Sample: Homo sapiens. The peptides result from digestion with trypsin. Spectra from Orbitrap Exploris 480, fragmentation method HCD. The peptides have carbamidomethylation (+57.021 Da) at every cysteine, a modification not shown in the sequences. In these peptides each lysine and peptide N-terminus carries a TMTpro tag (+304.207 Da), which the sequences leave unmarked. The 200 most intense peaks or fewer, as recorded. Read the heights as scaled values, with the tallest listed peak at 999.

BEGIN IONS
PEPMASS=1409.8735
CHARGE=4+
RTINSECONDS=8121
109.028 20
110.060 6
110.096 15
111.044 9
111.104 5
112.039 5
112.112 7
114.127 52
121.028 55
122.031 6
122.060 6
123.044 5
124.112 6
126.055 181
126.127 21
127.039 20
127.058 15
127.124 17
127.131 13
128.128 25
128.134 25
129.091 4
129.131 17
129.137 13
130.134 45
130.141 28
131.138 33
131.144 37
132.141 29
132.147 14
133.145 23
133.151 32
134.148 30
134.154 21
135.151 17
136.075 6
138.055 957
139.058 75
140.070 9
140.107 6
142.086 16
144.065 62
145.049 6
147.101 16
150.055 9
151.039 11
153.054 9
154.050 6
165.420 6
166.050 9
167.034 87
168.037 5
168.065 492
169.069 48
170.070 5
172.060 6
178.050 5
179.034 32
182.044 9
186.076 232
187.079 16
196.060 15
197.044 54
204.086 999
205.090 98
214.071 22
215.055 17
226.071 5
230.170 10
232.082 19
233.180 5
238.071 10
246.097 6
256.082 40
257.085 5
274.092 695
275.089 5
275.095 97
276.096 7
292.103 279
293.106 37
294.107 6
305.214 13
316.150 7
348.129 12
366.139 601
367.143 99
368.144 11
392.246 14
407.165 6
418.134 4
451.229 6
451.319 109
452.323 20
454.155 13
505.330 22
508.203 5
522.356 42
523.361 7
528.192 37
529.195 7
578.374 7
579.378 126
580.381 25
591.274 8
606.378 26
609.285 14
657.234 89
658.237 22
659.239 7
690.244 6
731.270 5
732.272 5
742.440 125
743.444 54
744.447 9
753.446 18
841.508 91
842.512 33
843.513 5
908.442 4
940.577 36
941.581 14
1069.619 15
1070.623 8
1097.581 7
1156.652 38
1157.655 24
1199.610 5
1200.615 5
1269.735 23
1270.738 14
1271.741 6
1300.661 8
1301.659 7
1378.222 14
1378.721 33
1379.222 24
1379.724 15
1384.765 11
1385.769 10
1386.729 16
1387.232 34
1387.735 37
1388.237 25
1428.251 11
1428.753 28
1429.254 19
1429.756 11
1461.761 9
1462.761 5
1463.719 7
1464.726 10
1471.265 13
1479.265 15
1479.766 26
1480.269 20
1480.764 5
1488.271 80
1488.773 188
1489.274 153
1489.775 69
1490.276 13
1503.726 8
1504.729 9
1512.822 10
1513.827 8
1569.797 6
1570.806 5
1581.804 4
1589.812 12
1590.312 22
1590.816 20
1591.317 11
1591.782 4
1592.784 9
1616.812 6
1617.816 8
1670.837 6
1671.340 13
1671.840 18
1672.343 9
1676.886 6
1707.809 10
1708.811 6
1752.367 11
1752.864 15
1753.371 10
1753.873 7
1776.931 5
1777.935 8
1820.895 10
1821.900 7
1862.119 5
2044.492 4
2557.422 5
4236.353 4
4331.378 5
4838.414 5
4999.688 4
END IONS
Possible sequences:
1. SITFNETYQDISEVVYGAK plus an N-glycan near 2864 Da; its composition is open (fairly high)
Observed mass: 5635.465 Da
Identified fragments:
mz,ion
126.127,reporter ion
127.124,reporter ion
127.131,reporter ion
128.128,reporter ion
128.134,reporter ion
129.131,reporter ion
129.137,reporter ion
130.134,reporter ion
130.141,reporter ion
131.138,reporter ion
131.144,reporter ion
132.141,reporter ion
132.147,reporter ion
133.145,reporter ion
133.151,reporter ion
134.148,reporter ion
134.154,reporter ion
135.151,reporter ion
138.055,ox HexNAc fragment
139.058,ox HexNAc fragment isotope
144.065,ox HexNAc fragment
168.065,ox HexNAc-2H2O
169.069,ox HexNAc-2H2O isotope
170.070,ox HexNAc-2H2O 2nd isotope
186.076,ox HexNAc-H2O
187.079,ox HexNAc-H2O isotope
204.086,ox HexNAc
205.090,ox HexNAc isotope
305.214,intact tag
316.150,int DIS
366.139,ox HexHexNAc
367.143,ox HexHexNAc isotope
368.144,ox HexHexNAc 2nd isotope
392.246,b1
451.319,y1
452.323,y1 isotope
505.330,b2
508.203,int NETY
522.356,y2
523.361,y2 isotope
528.192,ox Hex2HexNAc
529.195,ox Hex2HexNAc isotope
579.378,y3
580.381,y3 isotope
606.378,b3
742.440,y4
743.444,y4 isotope
744.447,y4 2nd isotope
753.446,b4
841.508,y5
842.512,y5 isotope
843.513,y5 2nd isotope
940.577,y6
941.581,y6 isotope
1069.619,y7
1070.623,y7 isotope
1156.652,y8
1157.655,y8 isotope
1269.735,y9
1270.738,y9 isotope
1271.741,y9 2nd isotope
1384.765,y10
1385.769,y10 isotope
1386.729,Y0++
1387.232,Y0++ isotope
1387.735,Y0++ 2nd isotope
1388.237,Y0++ 3rd isotope
1488.271,Y1++
1488.773,Y1++ isotope
1489.274,Y1++ 2nd isotope
1489.775,Y1++ 3rd isotope
1512.822,y11
1513.827,y11 isotope
1589.812,Y2++
1590.312,Y2++ isotope
1590.816,Y2++ 2nd isotope
1591.317,Y2++ 3rd isotope